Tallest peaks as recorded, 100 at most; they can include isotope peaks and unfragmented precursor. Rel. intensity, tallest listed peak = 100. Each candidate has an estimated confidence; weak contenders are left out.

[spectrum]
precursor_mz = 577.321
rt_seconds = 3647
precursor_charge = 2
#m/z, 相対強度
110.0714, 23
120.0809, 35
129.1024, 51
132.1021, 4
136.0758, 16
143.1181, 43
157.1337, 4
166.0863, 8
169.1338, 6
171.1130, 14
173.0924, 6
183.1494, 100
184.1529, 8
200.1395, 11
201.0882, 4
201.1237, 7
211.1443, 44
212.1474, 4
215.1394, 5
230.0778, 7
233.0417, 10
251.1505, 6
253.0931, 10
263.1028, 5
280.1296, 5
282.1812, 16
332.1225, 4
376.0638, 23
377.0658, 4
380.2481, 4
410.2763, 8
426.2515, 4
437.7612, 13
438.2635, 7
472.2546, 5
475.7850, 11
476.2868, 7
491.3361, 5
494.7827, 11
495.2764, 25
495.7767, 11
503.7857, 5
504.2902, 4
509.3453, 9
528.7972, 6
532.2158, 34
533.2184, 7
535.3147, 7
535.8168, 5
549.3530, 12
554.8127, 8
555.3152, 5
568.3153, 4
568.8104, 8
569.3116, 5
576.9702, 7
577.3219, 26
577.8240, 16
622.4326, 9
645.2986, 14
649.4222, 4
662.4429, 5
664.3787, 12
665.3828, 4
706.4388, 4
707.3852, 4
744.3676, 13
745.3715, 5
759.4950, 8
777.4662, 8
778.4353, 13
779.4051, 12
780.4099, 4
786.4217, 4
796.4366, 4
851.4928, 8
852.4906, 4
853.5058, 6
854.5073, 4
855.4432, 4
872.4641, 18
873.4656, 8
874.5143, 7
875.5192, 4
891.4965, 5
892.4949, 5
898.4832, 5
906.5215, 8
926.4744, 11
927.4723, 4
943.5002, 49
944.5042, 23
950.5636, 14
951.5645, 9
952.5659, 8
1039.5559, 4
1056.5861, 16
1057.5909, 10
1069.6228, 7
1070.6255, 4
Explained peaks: 166.0863 is y1 +F | 280.1296 is y2 +N | 532.2158 is y4 +HD | 645.2986 is y5 +I | 744.3676 is y6 +V | 872.4641 is y7 +K | 943.5002 is y8 +A | 472.2546 is y8 2+ | 1056.5861 is y9 +L | 528.7972 is y9 2+ | 211.1443 is b2 +PL | 282.1812 is b3 +A | 410.2763 is b4 +K | 509.3453 is b5 +V | 622.4326 is b6 +I | 759.4950 is b7 +H | 380.2481 is b7 2+ | 874.5143 is b8 +D | 437.7612 is b8 2+ | 494.7827 is b9 2+ +N | 263.1028 is y2-NH3 | 855.4432 is y7-NH3 | 926.4744 is y8-NH3 | 1039.5559 is y9-NH3 | 491.3361 is b5-H2O | 183.1494 is a2 | 568.3153 is parent-H2O 2+ | 568.8104 is parent-NH3 2+ | 577.3219 is parent 2+ | 200.1395 is AK internal | 230.0778 is DN internal | 251.1505 is IH internal | 253.0931 is HD internal | 110.0714 is Imm-H | 120.0809 is Imm-F | 184.1529 is a2 M+1 | 212.1474 is b2 M+1 | 438.2635 is b8 2+ M+1 | 533.2184 is y4 M+1 | 569.3116 is parent-NH3 2+ M+1 | 577.8240 is parent 2+ M+1 | 745.3715 is y6 M+1 | 873.4656 is y7 M+1 | 875.5192 is b8 M+1 | 927.4723 is y8-NH3 M+1 | 944.5042 is y8 M+1 | 1057.5909 is y9 M+1
Sequences that fit:
1. PLAKVIHDNF (confident)
Formula: C54H84N14O14 | Bonds covered: 9 of 9 | Protein: Glyceraldehyde-3-phosphate dehydrogenase (GAPDH, P04406) | Protein positions: 159-168 | Residues the ladder does not order: none

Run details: The study's record names Escherichia coli and Homo sapiens. Sample details: strain: A549; material: cells. There was no protease digestion in this experiment. How were the spectra acquired? On Orbitrap Exploris 480, using HCD.